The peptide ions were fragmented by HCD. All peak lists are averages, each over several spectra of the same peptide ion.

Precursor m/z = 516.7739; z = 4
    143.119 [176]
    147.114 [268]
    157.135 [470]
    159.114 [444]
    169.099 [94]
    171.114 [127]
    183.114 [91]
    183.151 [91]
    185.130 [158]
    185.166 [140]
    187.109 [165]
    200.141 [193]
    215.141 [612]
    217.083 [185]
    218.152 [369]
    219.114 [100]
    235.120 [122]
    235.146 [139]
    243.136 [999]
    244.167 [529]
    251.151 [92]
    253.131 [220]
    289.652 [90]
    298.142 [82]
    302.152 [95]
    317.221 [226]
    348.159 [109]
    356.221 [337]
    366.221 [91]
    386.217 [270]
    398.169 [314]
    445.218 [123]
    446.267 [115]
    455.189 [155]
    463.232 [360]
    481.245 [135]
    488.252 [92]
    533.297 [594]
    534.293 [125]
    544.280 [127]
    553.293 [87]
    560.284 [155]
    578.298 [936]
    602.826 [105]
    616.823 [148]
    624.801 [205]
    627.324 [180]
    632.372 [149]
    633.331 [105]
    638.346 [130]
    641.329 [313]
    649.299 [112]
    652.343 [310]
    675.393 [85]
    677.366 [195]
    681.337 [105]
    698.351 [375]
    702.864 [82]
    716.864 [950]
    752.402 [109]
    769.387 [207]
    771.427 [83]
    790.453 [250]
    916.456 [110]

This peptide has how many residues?
Residues: 19.

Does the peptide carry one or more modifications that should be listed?
Yes, it is modified: a potassium ion in place of a proton on D6.

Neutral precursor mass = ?
The calculation (m/z − 1.00728) × 4 returns 2063.066 Da.

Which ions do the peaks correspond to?
  147.114 y1
  218.152 y2
  317.221 y3
  159.114 y3^2
  446.267 y4
  533.297 y5
  632.372 y6
  627.324 y17^3
  185.130 b2
  616.823 b11^2
  652.343 b12^2
  716.864 b13^2
  200.141 y2-H2O
  157.135 a2
  534.293 y5 isotope

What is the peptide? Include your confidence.
ALNLQDKQAIVAEVSEVAK with a potassium ion in place of a proton (+37.956 Da); the site is not settled
Reliability: almost certain, 99%